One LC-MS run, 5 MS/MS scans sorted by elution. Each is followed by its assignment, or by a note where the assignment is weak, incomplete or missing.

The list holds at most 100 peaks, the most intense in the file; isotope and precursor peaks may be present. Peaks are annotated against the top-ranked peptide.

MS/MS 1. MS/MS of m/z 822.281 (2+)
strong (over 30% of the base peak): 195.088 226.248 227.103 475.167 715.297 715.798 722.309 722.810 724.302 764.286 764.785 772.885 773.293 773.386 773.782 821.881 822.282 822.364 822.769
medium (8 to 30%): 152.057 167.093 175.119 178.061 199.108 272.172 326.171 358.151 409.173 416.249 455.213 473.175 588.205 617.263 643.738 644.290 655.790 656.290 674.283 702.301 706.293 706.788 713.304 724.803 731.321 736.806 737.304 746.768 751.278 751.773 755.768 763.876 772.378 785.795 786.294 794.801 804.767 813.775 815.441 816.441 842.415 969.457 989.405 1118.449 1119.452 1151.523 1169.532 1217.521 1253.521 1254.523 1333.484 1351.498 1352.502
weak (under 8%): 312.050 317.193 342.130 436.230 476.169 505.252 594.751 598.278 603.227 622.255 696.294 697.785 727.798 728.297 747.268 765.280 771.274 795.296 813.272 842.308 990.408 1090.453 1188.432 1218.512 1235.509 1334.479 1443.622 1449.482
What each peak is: 175.119 -> y1; 436.230 -> y3; 603.227 -> y4; 1449.482 -> y11; 195.088 -> b2; 358.151 -> b3; 473.175 -> b4; 588.205 -> b5; 505.252 -> y4-H3PO4; 1188.432 -> y10-H3PO4; 1351.498 -> y11-H3PO4; 771.274 -> b7-H3PO4; 842.308 -> b8-H3PO4; 167.093 -> a2; 773.293 -> parent-H3PO4(2+); 813.272 -> parent-H2O(2+); 822.282 -> parent(2+); 813.775 -> parent-H2O(2+) iso1; 1352.502 -> y11-H3PO4 iso1
Candidates, best first:
1) GHYDDNS(ph)ATS(ph)FNR: 90%
2) GHYDDNSAT(ph)S(ph)FNR: 5%
Localization is not certain.
Chemical formula: C61H88N20O30P2; Calculated mass: 1642.5450 Da; Explained intensity: 22%; Order not fixed by the main ion series: G1-H2, N6-T9, F11-N12

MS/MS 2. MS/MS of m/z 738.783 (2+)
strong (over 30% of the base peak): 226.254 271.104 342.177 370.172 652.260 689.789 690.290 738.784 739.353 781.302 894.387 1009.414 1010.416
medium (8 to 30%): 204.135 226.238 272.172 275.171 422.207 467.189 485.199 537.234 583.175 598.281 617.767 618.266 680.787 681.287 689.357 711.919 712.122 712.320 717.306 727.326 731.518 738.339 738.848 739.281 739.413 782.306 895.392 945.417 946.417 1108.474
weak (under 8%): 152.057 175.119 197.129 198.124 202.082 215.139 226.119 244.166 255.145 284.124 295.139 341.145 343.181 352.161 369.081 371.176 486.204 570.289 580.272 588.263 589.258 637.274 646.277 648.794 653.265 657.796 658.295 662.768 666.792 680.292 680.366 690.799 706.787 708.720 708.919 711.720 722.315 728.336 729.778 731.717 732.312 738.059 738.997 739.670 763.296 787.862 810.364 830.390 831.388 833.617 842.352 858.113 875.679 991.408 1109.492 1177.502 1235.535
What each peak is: 204.135 -> y2; 275.171 -> y3; 422.207 -> y4; 537.234 -> y5; 652.260 -> y6; 781.302 -> y7; 894.387 -> y8; 1009.414 -> y9; 1108.474 -> y10; 202.082 -> b3; 369.081 -> b4; 583.175 -> b6; 588.263 -> y6-CH4SO; 717.306 -> y7-CH4SO; 763.296 -> y7-H2O; 830.390 -> y8-CH4SO; 945.417 -> y9-CH4SO; 991.408 -> y9-H2O; 1177.502 -> y11-H3PO4; 589.258 -> y11-H3PO4(2+); 617.767 -> y12-H3PO4(2+); 646.277 -> y13-H3PO4(2+); 271.104 -> b4-H3PO4; 370.172 -> b5-H3PO4; 485.199 -> b6-H3PO4; 598.281 -> b7-H3PO4; 727.326 -> b8-H3PO4; 842.352 -> b9-H3PO4; 689.789 -> parent-H3PO4(2+); 706.787 -> parent-CH4SO(2+); 729.778 -> parent-H2O(2+); 738.784 -> parent(2+); 371.176 -> b5-H3PO4 iso1; 486.204 -> b6-H3PO4 iso1; 618.266 -> y12-H3PO4(2+) iso1; 653.265 -> y6 iso1; 690.290 -> parent-H3PO4(2+) iso1; 690.799 -> parent-H3PO4(2+) iso2; 739.281 -> parent(2+) iso1; 782.306 -> y7 iso1; 831.388 -> y8-CH4SO iso1; 895.392 -> y8 iso1; 946.417 -> y9-CH4SO iso1; 1010.416 -> y9 iso1
Candidates, best first:
1) SGGS(ph)VDLEDDM(ox)AGK: 99%
Chemical formula: C54H90N15O29PS; Calculated mass: 1475.5487 Da; Explained intensity: 64%; Order not fixed by the main ion series: S1-G3, G13-K14

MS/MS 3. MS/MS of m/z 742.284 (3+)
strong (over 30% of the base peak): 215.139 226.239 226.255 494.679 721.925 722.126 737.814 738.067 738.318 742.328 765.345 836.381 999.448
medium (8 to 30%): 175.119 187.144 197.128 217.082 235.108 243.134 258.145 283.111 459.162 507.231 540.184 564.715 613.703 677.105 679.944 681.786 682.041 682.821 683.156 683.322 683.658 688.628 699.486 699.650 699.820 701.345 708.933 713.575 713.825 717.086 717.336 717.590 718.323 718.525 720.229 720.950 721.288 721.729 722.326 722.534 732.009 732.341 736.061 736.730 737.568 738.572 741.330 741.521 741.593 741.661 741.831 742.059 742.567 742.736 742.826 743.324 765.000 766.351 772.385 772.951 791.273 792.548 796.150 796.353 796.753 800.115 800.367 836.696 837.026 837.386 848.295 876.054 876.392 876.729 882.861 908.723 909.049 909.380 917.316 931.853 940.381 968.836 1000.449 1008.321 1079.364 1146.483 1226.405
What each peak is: 765.345 -> y7; 836.381 -> y8; 999.448 -> y9; 1146.483 -> y10; 720.229 -> b6; 791.273 -> b7; 848.295 -> b8; 1008.321 -> b9; 1079.364 -> b10; 540.184 -> b10(2+); 1226.405 -> b11; 613.703 -> b11(2+); 701.345 -> y7-CH4SO; 772.385 -> y8-CH4SO; 507.231 -> b5-H3PO4; 564.715 -> b11-H3PO4(2+); 720.950 -> parent-CH4SO(3+); 721.288 -> parent-CH4SO(3+) iso1; 766.351 -> y7 iso1; 837.386 -> y8 iso1; 1000.449 -> y9 iso1
Candidates, best first:
1) HS(ph)NSVDAGC(cam)AM(ox)YAGDIM(ox)DAK: 50%
2) HSNS(ph)VDAGC(cam)AM(ox)YAGDIM(ox)DAK: 35%
Localization is not certain.

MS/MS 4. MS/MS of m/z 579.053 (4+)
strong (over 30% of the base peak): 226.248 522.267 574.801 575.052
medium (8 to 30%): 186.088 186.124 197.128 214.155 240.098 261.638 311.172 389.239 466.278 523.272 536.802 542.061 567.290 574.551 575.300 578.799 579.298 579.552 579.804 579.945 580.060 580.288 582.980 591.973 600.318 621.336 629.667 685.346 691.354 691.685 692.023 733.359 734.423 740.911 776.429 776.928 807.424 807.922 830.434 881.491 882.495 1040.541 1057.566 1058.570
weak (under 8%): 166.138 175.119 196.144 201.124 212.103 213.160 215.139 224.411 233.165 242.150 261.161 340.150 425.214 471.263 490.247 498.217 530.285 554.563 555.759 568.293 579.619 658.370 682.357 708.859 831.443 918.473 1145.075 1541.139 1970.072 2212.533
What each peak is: 175.119 -> y1; 425.214 -> y3; 522.267 -> y4; 261.638 -> y4(2+); 621.336 -> y5; 311.172 -> y5(2+); 734.423 -> y6; 881.491 -> y7; 807.424 -> y14(2+); 600.318 -> y16(3+); 691.354 -> y19(3+); 242.150 -> b2; 340.150 -> b3-NH3; 498.217 -> b5-NH3; 682.357 -> b7-H2O; 214.155 -> a2; 574.551 -> parent-H2O(4+); 574.801 -> parent-NH3(4+); 523.272 -> y4 iso1; 575.052 -> parent-NH3(4+) iso1; 575.300 -> parent-NH3(4+) iso2; 691.685 -> y19(3+) iso1; 692.023 -> y19(3+) iso2; 807.922 -> y14(2+) iso1; 882.495 -> y7 iso1
Candidates, best first:
1) QLDASGKPDSFTGKFLVPSYR: 90%
Chemical formula: C105H161N27O32; Calculated mass: 2312.1801 Da; Explained intensity: 43%; Species: Arabidopsis thaliana; Order not fixed by the main ion series: Q1-L2, D3-S5, G6-K7, P8-K14, S19-Y20

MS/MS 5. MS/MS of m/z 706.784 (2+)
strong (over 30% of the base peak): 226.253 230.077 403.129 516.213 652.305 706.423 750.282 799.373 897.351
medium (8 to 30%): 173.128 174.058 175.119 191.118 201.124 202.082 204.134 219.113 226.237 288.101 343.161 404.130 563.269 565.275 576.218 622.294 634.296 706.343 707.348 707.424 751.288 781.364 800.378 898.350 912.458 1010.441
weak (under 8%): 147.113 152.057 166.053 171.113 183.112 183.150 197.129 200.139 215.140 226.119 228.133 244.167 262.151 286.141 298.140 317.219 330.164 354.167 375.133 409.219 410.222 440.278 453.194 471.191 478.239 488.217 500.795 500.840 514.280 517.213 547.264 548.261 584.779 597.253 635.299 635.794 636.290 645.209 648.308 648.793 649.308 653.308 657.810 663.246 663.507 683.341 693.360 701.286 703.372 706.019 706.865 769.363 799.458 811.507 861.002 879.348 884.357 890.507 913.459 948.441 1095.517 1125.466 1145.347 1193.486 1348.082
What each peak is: 175.119 -> y1; 262.151 -> y2; 409.219 -> y3; 576.218 -> y4; 663.246 -> y5; 750.282 -> y6; 897.351 -> y7; 1010.441 -> y8; 1125.466 -> y9; 174.058 -> b1; 288.101 -> b2; 403.129 -> b3; 516.213 -> b4; 478.239 -> y4-H3PO4; 565.275 -> y5-H3PO4; 652.305 -> y6-H3PO4; 799.373 -> y7-H3PO4; 879.348 -> y7-H2O; 912.458 -> y8-H3PO4; 375.133 -> a3; 488.217 -> a4; 202.082 -> internal ND-CO; 230.077 -> internal ND; 343.161 -> internal NDL; 404.130 -> b3 iso1; 517.213 -> b4 iso1; 653.308 -> y6-H3PO4 iso1; 751.288 -> y6 iso1; 800.378 -> y7-H3PO4 iso1; 898.350 -> y7 iso1; 913.459 -> y8-H3PO4 iso1
Candidates, best first:
1) (ac)-MNDLFSSS(ph)FSR: 98%
Chemical formula: C57H86N15O23PS; Calculated mass: 1411.5479 Da; Explained intensity: 56%; Species: Arabidopsis thaliana; Order not fixed by the main ion series: none

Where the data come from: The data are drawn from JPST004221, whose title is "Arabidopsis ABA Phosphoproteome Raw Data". The sample was prepared from Arabidopsis thaliana. Recorded for this sample: strain: Col-0; genotype: wild type; material: shoot; treatment: abscisic acid (ABA); dose: 50 µM; time: 90 min; extract: phosphopeptide enrichment (HAMMOC). Proteolysis: trypsin. Fragment spectra were generated by HCD and measured on Q Exactive.